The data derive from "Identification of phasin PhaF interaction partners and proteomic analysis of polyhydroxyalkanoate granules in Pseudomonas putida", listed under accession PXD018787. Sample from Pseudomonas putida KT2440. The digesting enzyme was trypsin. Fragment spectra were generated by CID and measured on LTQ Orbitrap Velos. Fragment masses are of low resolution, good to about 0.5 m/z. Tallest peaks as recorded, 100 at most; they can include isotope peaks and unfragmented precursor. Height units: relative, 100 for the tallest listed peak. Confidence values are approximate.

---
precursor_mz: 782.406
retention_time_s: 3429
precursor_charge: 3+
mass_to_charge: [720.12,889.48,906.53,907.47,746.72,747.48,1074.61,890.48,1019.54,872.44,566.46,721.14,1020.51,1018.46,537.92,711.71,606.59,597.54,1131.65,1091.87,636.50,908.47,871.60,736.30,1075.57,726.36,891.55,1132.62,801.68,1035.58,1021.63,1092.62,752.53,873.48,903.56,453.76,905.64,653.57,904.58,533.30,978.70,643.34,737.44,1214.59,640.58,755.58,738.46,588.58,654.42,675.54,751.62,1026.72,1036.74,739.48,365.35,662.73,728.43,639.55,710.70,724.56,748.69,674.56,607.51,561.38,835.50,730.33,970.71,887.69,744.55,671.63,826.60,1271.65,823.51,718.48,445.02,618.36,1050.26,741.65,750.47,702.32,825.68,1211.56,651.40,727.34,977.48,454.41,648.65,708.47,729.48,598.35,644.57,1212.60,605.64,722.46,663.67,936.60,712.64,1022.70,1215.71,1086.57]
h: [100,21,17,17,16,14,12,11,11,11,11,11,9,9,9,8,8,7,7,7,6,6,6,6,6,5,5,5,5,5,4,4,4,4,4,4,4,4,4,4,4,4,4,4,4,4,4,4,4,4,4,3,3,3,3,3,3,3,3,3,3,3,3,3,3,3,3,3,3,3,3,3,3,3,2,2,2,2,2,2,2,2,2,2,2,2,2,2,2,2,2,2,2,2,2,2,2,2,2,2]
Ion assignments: 651.40 (y5); 752.53 (y6 +T); 906.53 (y8 +PG); 977.48 (y9 +A); 1074.61 (y10 +P); 537.92 (y10^2+); 1131.65 (y11 +G); 566.46 (y11^2+); 720.12 (y14^2+ +PPL); 643.34 (b6); 1214.59 (b11); 1271.65 (b12 +G); 889.48 (b8-18 or y8-17); 1075.57 (y10 iso1); 1132.62 (y11 iso1); 1215.71 (b11 iso1)
Best candidate: [Carbamidomethyl]-TELGNATYPPLGPAPGTYVLTR (confidence 0.50) / TE[Carbamidomethyl]LGNATYPPLGPAPGTYVLTR (confidence 0.20)
Precursor neutral mass: 2344.196 Da